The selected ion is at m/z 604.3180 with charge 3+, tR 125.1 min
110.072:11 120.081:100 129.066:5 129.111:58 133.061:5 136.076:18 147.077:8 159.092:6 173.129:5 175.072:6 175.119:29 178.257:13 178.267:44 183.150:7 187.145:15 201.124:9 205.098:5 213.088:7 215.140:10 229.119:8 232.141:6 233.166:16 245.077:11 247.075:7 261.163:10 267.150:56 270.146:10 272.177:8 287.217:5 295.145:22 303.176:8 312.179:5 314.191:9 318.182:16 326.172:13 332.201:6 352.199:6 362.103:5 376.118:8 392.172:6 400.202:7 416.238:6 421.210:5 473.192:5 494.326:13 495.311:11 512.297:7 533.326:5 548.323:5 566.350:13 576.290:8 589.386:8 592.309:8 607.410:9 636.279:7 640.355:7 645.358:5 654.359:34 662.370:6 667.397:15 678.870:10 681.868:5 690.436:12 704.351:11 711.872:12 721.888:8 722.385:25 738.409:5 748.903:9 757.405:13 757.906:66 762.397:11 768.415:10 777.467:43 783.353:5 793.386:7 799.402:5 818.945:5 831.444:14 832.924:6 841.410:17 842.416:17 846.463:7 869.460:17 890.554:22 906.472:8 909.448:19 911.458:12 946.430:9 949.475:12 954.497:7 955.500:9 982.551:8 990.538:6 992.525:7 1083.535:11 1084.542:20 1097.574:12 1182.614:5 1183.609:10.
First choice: SSLTDPLDLTQQSLHR (confidence 0.99)
Modified residues: none | Formula: C76H127N23O28 | Calculated mass: 1809.9221 Da | Explained intensity: 15% | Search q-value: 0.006 | Measured neutral mass: 1809.932 Da
Ion assignments: 110.07 imm. H | 147.08 a2 | 175.07 b2 | 175.12 y1 | 270.15 b3-H2O | 312.18 y2 | 512.30 y4 | 640.36 y5 | 645.36 y11-H2O^2+ | 654.36 y11^2+ | 711.87 y12^2+ | 762.40 y13^2+ | 768.42 y6 | 818.95 y14^2+ | 869.46 y7 | 982.55 y8 | 1097.57 y9

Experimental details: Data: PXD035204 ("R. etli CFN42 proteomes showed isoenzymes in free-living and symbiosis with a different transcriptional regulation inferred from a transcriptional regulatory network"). Species: Rhizobium etli CFN 42. Experimental condition: strain: CFN42; material: free-living cells; setting: free-living culture; time: 6 h growth; medium: minimal medium with ammonium chloride and succinate. The digest was prepared with trypsin. Mass spectrometer: LTQ. Fragmentation method: HCD.